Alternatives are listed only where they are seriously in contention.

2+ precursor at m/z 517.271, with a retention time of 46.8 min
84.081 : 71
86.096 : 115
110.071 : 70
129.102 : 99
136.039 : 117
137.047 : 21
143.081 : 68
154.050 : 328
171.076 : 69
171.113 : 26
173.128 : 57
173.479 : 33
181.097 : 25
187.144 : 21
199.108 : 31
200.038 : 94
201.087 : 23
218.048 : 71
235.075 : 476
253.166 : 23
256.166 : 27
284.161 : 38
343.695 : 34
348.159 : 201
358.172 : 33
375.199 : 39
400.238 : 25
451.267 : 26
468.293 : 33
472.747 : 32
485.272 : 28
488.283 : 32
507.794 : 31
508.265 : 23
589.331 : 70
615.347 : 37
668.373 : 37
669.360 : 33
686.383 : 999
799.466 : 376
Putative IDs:
1) SM(ox)LPTLREA | 99%
Modifications: oxidation on M2
Calculated monoisotopic mass: 1032.5274 Da
Share of listed intensity explained: 70%
Bonds covered: 6 of 8
Protein's organism: Homo sapiens
Precursor neutral mass: 1032.527 Da
Stretches of unproven order: S1-M2, R7-E8
Identified fragments: 86.096 -> immonium L/I; 171.076 -> b2-CH4SO; 171.113 -> internal PT-CO; 181.097 -> internal PT-H2O; 199.108 -> internal PT; 201.087 -> y2-H2O; 235.075 -> b2; 284.161 -> b3-CH4SO; 343.695 -> y6++; 348.159 -> b3; 358.172 -> y3-NH3; 375.199 -> y3; 400.238 -> y7++; 468.293 -> internal PTLR; 472.747 -> b8++; 485.272 -> p-CH4SO++; 488.283 -> y4; 508.265 -> p-H2O++; 589.331 -> y5; 668.373 -> y6-H2O; 669.360 -> y6-NH3; 686.383 -> y6; 799.466 -> y7

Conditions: In terms of species, the sample is from Homo sapiens. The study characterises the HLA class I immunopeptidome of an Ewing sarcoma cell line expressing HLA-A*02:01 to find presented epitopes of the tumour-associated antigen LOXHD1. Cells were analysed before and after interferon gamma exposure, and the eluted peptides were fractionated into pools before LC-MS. Conditions of this sample: run type: fraction series; strain: SK-N-MC expressing HLA-A*02:01; material: cells; health: Ewing sarcoma; treatment: interferon gamma; dose: 100 IU/mL; time: 24 h; extract: HLA class I peptides (bb7.2 immunoprecipitation); fraction: 10. Measurement was carried out with no protease digestion. Setup: Orbitrap Fusion, HCD.